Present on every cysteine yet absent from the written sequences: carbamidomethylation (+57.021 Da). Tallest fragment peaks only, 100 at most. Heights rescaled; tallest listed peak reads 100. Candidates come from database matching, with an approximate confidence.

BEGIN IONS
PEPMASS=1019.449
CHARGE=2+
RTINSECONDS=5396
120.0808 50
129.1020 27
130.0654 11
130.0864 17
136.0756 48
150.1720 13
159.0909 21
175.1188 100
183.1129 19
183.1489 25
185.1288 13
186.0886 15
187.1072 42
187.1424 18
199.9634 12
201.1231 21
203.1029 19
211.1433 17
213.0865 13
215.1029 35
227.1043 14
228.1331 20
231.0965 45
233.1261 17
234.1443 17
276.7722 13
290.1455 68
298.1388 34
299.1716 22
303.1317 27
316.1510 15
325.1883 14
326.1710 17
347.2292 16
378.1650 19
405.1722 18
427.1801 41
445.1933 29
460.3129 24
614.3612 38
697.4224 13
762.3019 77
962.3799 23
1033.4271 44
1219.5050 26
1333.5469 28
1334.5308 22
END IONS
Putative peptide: DVTEFLNWAAEPEMDDR (confidence 99%)
Modified residues: none; Molecular formula: C88H128N22O32S; Theoretical neutral mass: 2036.8786 Da; Taxon: Aspergillus fumigatus; Order not fixed by the main ion series: D1-V2, F5-L6, A10-E11, P12-M14
Annotation: {"imm. F": 120.0808, "imm. W": 159.0909, "y1": 175.1188, "internal VT-H2O": 183.1129, "a2": 187.1072, "internal VT": 201.1231, "internal TE-CO": 203.1029, "internal TE-H2O": 213.0865, "b2": 215.1029, "internal EP": 227.1043, "internal LN": 228.1331, "internal TE": 231.0965, "y2": 290.1455, "b3-H2O": 298.1388, "b3": 316.1510, "internal TEF": 378.1650, "y3": 405.1722, "b4-H2O": 427.1801, "b4": 445.1933, "y6": 762.3019, "y8": 962.3799, "y9": 1033.4271, "y10": 1219.5050, "y11": 1333.5469}

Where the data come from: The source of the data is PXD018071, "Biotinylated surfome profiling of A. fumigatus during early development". Biological source: Aspergillus fumigatus CEA10. Proteolysis: trypsin. For these measurements the instrument was Q Exactive HF.